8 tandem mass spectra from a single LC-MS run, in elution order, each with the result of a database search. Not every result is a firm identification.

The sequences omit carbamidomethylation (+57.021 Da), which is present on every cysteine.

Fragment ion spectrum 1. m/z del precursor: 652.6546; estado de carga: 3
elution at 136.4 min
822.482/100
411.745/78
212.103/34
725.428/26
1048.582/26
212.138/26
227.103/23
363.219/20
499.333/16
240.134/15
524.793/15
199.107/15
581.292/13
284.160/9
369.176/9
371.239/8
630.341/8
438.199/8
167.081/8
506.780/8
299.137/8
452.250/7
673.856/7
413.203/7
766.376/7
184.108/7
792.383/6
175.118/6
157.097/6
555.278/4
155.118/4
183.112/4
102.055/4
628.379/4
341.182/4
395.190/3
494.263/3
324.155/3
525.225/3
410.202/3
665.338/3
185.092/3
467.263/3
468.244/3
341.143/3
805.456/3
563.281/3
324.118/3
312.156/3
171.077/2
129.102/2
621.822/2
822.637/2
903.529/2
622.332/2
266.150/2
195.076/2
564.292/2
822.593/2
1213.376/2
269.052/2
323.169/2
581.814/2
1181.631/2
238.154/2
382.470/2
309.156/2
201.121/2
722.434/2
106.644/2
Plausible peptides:
- TS[Phospho]LEVSPNPEPPEKPVR (prob. 0.85)
- T[Phospho]SLEVSPNPEPPEKPVR (prob. 0.15)
The doubt is over which residue is modified.
Calculated monoisotopic mass: 1954.9401 Da
Species: Homo sapiens
Observed mass: 1954.942 Da
Order taken from the database: T1-S2, L3-V5, P9-E10, P15-V16
Peak assignments (top candidate): [(102.055, "immonium E"), (157.097, "int. SP-CO"), (167.081, "int. SP-H2O"), (171.077, "b2-H3PO4"), (175.118, "y1"), (184.108, "int. PN-CO"), (185.092, "int. SP"), (199.107, "int. PE-CO"), (212.103, "int. PN"), (227.103, "int. PE"), (269.052, "b2"), (284.160, "b3-H3PO4"), (299.137, "int. SPN"), (309.156, "int. PNP"), (324.155, "int. PEP"), (341.143, "int. NPE"), (363.219, "y6 2+"), (371.239, "y3"), (411.745, "y7 2+"), (413.203, "b4-H3PO4"), (438.199, "int. PNPE"), (452.250, "int. PPEK"), (467.263, "y8-H2O 2+"), (499.333, "y4"), (524.793, "y9 2+"), (581.814, "y10 2+"), (621.822, "y11-NH3 2+"), (628.379, "y5"), (630.341, "y11 2+"), (665.338, "y12-NH3 2+"), (673.856, "y12 2+"), (725.428, "y6"), (805.456, "y7-NH3"), (822.482, "y7"), (1048.582, "y9")]

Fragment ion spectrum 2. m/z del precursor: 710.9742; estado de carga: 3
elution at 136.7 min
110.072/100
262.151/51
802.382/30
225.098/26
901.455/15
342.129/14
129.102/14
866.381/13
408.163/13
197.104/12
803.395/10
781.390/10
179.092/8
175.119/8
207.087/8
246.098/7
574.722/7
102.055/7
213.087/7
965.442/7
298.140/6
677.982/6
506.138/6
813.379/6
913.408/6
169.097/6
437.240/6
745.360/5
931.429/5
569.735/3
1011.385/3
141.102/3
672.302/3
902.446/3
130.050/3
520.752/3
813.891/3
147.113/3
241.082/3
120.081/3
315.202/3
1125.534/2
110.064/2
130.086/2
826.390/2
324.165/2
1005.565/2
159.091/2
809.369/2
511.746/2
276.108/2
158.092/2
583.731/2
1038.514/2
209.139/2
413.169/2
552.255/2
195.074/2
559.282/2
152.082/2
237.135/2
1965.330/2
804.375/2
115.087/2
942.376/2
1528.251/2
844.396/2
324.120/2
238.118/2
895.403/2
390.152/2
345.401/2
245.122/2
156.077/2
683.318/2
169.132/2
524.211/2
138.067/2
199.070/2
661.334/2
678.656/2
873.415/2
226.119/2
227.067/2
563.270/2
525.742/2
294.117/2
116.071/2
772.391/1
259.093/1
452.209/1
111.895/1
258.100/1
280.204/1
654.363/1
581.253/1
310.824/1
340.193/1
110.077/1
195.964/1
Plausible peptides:
- HSS[Phospho]NPPLESHVGWVM[Oxidation]DSR (prob. 0.90)
- HS[Phospho]SNPPLESHVGWVM[Oxidation]DSR (prob. 0.10)
The doubt is over which residue is modified.
Calculated monoisotopic mass: 2129.8990 Da
Species: Homo sapiens
Observed mass: 2129.901 Da
Order taken from the database: H1-S2, S3-N4, P5-E8, S9-H10, W13-V14, M15-D16
Peak assignments (top candidate): [(102.055, "immonium E"), (110.072, "immonium H"), (158.092, "y1-NH3"), (159.091, "immonium W"), (175.119, "y1"), (197.104, "a2"), (207.087, "b2-H2O"), (209.139, "int. HV-CO"), (225.098, "b2"), (237.135, "int. HV"), (245.122, "y2-NH3"), (262.151, "y2"), (294.117, "b3-H3PO4"), (324.165, "int. SHV"), (408.163, "b4-H3PO4"), (437.240, "int. PPLE"), (506.138, "b4"), (524.211, "y4"), (559.282, "y5-CH4SO"), (574.722, "b10-H2O 2+"), (583.731, "b10 2+"), (745.360, "y6-CH4SO"), (781.390, "y14-CH4SO 2+"), (802.382, "y7-CH4SO"), (804.375, "y14-H2O 2+"), (809.369, "y6"), (813.379, "y14 2+"), (844.396, "b8-H3PO4"), (866.381, "y7"), (901.455, "y8-CH4SO"), (931.429, "b9-H3PO4"), (942.376, "b8"), (965.442, "y8"), (1011.385, "b9-H2O"), (1038.514, "y9-CH4SO"), (1125.534, "y10-CH4SO")]

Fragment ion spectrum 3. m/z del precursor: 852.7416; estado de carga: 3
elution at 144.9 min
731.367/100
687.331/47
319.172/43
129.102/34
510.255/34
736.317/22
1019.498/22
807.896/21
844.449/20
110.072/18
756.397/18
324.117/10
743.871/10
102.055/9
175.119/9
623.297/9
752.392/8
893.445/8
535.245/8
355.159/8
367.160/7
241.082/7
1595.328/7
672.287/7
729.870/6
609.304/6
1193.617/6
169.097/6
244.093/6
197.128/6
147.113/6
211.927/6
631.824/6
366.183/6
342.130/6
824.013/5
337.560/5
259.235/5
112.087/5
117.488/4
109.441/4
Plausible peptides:
- ARVVNTDHGS[Phospho]PEQLQIPVTDSGR (prob. 0.99)
Calculated monoisotopic mass: 2555.2129 Da
Species: Homo sapiens
Observed mass: 2555.203 Da
Order taken from the database: A1-D7, H8-E12, L14-Q15, P17-V18, T19-D20, S21-G22
Peak assignments: [(102.055, "immonium E"), (110.072, "immonium H"), (112.087, "immonium R-NH3"), (175.119, "y1"), (197.128, "int. PV"), (319.172, "y3"), (355.159, "int. PEQ"), (366.183, "y7 2+"), (510.255, "b10-H3PO4 2+"), (535.245, "y5"), (623.297, "b12-H3PO4 2+"), (672.287, "b12 2+"), (687.331, "b13-H3PO4 2+"), (731.367, "y7"), (736.317, "b13 2+"), (743.871, "b14-H3PO4 2+"), (756.397, "b7"), (807.896, "b15-H3PO4 2+"), (844.449, "y8"), (1019.498, "b10-H3PO4")]

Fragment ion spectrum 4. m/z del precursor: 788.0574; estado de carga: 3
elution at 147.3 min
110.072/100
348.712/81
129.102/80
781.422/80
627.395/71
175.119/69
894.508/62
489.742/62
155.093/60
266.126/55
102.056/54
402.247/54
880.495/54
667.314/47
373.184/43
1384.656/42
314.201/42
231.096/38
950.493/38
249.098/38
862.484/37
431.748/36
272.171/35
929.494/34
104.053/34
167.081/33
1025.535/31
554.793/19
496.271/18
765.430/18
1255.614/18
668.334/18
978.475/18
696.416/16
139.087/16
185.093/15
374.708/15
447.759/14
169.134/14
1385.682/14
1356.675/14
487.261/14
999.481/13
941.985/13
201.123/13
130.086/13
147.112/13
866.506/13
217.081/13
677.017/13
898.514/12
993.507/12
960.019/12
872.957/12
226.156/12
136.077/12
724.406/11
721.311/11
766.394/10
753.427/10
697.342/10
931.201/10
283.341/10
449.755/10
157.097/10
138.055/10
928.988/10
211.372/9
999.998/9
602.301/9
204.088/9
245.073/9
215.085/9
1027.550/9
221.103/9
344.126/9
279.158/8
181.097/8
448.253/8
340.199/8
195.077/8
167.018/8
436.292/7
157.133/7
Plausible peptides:
- SERPPTILMTEEPSS[Phospho]PKGAVR (prob. 0.98)
Calculated monoisotopic mass: 2361.1400 Da
Species: Homo sapiens
Observed mass: 2361.150 Da
Order taken from the database: S1-E2, P4-T6, T10-E11, P13-S15, P16-K17, G18-V20
Peak assignments: [(102.056, "immonium E"), (104.053, "immonium M"), (157.097, "int. PS-CO"), (167.081, "int. PS-H2O"), (175.119, "y1"), (185.093, "int. PS"), (217.081, "b2"), (226.156, "int. PK"), (231.096, "int. TE"), (314.201, "y6 2+"), (348.712, "y7-H3PO4 2+"), (373.184, "b3"), (402.247, "y4"), (447.759, "b8 2+"), (489.742, "y9 2+"), (554.793, "b10-H2O 2+"), (627.395, "y6"), (668.334, "b6"), (696.416, "y7-H3PO4"), (753.427, "a7"), (781.422, "b7"), (866.506, "a8"), (880.495, "y9-H3PO4"), (894.508, "b8"), (978.475, "y9"), (1025.535, "b9"), (1255.614, "b11"), (1356.675, "a12"), (1384.656, "b12")]

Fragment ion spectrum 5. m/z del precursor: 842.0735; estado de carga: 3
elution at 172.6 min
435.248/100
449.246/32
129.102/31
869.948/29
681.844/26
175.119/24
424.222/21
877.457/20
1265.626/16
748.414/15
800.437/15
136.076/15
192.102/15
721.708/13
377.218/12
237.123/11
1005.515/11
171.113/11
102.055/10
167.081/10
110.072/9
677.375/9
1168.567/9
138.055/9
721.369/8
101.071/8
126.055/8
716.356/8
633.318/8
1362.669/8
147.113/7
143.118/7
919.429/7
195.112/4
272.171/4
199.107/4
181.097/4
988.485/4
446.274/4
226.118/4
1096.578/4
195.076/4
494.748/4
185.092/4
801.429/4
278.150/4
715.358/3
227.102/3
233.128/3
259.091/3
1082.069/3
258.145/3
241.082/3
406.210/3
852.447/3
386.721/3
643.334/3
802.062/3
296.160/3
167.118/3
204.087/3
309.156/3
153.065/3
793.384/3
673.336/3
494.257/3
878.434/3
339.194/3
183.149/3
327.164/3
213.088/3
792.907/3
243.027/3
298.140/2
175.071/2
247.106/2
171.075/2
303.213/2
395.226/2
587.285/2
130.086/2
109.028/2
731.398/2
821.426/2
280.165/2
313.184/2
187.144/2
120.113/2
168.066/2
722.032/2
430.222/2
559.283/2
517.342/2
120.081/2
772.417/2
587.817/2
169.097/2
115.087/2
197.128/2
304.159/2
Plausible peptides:
- YTPPTQPPIS[Phospho]PPYQEACTLKR (prob. 0.99)
Calculated monoisotopic mass: 2523.1869 Da
Species: Homo sapiens
Observed mass: 2523.199 Da
Order taken from the database: Y1-S10, T18-L19
Peak assignments: [(101.071, "immonium Q"), (102.055, "immonium E"), (136.076, "immonium Y"), (175.119, "y1"), (237.123, "a2"), (247.106, "b2-H2O"), (278.150, "int. TPP-H2O"), (296.160, "int. TPP"), (303.213, "y2"), (309.156, "int. PTQ-H2O"), (327.164, "int. PTQ"), (339.194, "y5 2+"), (424.222, "int. PPTQ"), (430.222, "y7-H2O 2+"), (494.257, "y8-H2O 2+"), (494.748, "y8-NH3 2+"), (517.342, "y4"), (633.318, "y10 2+"), (673.336, "y11-NH3 2+"), (677.375, "y5"), (681.844, "y11 2+"), (716.356, "y12-H3PO4 2+"), (748.414, "y6"), (821.426, "y14-H3PO4 2+"), (869.948, "y15-H3PO4 2+"), (877.457, "y7"), (988.485, "y8-NH3"), (1005.515, "y8"), (1168.567, "y9"), (1265.626, "y10"), (1362.669, "y11")]

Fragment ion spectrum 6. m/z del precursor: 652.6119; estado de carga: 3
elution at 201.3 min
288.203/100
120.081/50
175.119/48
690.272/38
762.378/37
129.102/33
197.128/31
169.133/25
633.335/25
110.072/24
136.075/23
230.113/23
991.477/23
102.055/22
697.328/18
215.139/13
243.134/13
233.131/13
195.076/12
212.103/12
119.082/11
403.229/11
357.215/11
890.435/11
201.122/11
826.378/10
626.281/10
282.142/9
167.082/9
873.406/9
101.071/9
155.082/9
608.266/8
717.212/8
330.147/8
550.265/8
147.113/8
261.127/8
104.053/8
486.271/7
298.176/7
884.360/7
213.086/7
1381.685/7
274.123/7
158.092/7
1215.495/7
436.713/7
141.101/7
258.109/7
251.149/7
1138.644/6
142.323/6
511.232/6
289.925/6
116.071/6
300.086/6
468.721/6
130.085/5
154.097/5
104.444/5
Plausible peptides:
- M[Oxidation]LS[Phospho]SSDAITQEFM[Oxidation]DLR (prob. 0.40)
- M[Oxidation]LSSSDAIT[Phospho]QEFM[Oxidation]DLR (prob. 0.30)
- M[Oxidation]LSS[Phospho]SDAITQEFM[Oxidation]DLR (prob. 0.15)
- M[Oxidation]LSSS[Phospho]DAITQEFM[Oxidation]DLR (prob. 0.15)
The doubt is over which residue is modified.
Species: Homo sapiens
Observed mass: 1954.814 Da
Peak assignments (top candidate): [(101.071, "immonium Q"), (102.055, "immonium E"), (104.053, "immonium M"), (120.081, "immonium F"), (158.092, "y1-NH3"), (175.119, "y1"), (197.128, "b2-CH4SO"), (233.131, "a2"), (261.127, "b2"), (288.203, "y2"), (330.147, "b3-H3PO4"), (403.229, "y3"), (468.721, "y7-H2O 2+"), (550.265, "y4"), (633.335, "y5-CH4SO"), (690.272, "b7-H3PO4"), (697.328, "y5"), (717.212, "b6"), (762.378, "y6-CH4SO"), (826.378, "y6"), (890.435, "y7-CH4SO")]

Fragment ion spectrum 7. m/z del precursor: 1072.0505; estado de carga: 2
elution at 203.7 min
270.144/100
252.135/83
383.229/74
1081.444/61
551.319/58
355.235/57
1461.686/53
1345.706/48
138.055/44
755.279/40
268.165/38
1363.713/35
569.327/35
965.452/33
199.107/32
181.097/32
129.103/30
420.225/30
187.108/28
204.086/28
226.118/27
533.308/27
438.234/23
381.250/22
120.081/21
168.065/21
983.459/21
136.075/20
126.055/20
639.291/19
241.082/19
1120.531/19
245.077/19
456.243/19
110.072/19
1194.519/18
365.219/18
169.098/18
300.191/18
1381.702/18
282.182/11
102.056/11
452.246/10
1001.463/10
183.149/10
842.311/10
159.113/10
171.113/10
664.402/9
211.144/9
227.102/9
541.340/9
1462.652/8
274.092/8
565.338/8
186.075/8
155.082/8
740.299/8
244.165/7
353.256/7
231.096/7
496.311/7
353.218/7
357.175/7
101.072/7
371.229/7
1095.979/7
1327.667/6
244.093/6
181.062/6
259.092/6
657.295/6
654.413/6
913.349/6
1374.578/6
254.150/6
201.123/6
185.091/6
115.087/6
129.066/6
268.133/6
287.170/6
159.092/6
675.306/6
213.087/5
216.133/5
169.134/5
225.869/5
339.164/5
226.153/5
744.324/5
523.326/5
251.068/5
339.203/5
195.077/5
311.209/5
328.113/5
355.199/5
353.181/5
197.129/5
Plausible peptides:
- SVLPTAIPAVLPAASPCSS[Phospho]PK (prob. 0.80)
- SVLPTAIPAVLPAASPCS[Phospho]SPK (prob. 0.15)
The doubt is over which residue is modified.
Species: Homo sapiens
Observed mass: 2142.086 Da
Peak assignments (top candidate): [(129.103, "y1-H2O"), (159.113, "a2"), (169.098, "b2-H2O"), (187.108, "b2"), (226.153, "y2-H2O"), (244.165, "y2"), (252.135, "int. PTA-H2O"), (268.165, "int. PAV"), (270.144, "int. PTA"), (282.182, "b3-H2O"), (300.191, "b3"), (353.218, "int. AIPA"), (381.250, "int. IPAV"), (383.229, "int. LPTA"), (551.319, "b6-H2O"), (569.327, "b6"), (657.295, "y6-H3PO4"), (664.402, "b7-H2O"), (744.324, "y7-H3PO4"), (755.279, "y6"), (842.311, "y7"), (913.349, "y8"), (983.459, "y10-H3PO4"), (1081.444, "y10"), (1194.519, "y11"), (1363.713, "y14-H3PO4"), (1461.686, "y14")]

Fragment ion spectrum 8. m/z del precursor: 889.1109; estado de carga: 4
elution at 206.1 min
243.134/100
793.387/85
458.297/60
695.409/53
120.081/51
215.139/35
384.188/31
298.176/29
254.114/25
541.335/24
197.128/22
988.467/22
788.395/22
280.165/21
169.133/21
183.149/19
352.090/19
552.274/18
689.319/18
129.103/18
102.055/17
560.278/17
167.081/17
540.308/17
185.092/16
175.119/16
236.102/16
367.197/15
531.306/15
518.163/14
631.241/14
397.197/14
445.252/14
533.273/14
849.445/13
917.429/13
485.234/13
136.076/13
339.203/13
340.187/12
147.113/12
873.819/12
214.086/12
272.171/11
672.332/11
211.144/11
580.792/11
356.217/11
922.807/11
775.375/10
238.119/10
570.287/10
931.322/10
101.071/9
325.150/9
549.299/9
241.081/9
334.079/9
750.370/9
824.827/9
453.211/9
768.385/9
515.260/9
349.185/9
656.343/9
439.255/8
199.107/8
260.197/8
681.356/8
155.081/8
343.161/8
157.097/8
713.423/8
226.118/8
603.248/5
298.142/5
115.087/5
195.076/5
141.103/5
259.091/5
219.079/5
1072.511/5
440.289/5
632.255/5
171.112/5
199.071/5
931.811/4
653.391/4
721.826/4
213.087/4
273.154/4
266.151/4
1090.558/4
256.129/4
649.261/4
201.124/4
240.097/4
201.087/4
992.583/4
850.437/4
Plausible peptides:
- QQFHS[Phospho]KPVDS[Phospho]DSDDDPLEAFM[Oxidation]AEVEDQAAR (prob. 0.40)
- QQFHS[Phospho]KPVDSDS[Phospho]DDDPLEAFM[Oxidation]AEVEDQAAR (prob. 0.30)
- QQFHSKPVDS[Phospho]DS[Phospho]DDDPLEAFM[Oxidation]AEVEDQAAR (prob. 0.20)
The doubt is over which residue is modified.
Species: Homo sapiens
Observed mass: 3552.414 Da
Peak assignments (top candidate): [(101.071, "a1"), (102.055, "immonium E"), (120.081, "immonium F"), (175.119, "y1"), (240.097, "b2-NH3"), (445.252, "y4"), (560.278, "y5"), (689.319, "y6"), (788.395, "y7"), (824.827, "b14-H3PO4 2+"), (873.819, "b14 2+"), (917.429, "y8"), (922.807, "b15-NH3 2+"), (931.322, "b15 2+"), (988.467, "y9")]

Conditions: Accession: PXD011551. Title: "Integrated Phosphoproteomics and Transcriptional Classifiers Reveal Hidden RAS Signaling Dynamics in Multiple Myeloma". Derived from Homo sapiens. The proteins were cleaved with trypsin. How were the spectra acquired? On Q Exactive Plus, using HCD.